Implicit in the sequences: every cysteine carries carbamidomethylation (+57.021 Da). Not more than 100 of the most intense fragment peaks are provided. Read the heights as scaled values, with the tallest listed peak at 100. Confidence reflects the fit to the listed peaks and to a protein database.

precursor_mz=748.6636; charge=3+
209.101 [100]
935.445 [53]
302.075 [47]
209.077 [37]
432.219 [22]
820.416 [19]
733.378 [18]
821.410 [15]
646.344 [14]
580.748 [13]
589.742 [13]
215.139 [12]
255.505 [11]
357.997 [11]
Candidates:
#1 VRVDEEM(ox)TDSMDSSTLEAGR | moderate
#2 VRVDEEMTDSM(ox)DSSTLEAGR | very weak
Neutral mass: 2242.969 Da
Peak labels (top candidate): y4 (432.219), y6 (646.344), y7 (733.378), y8 (820.416), y9 (935.445), b10++ (589.742), b10-H2O++ (580.748)

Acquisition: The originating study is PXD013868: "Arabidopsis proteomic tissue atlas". The sample comes from Arabidopsis thaliana. Experimental condition: strain: Columbia-0; genotype: wild type. The enzyme used for digestion was trypsin. The instrument in this experiment was Q Exactive HF; ions were fragmented by HCD.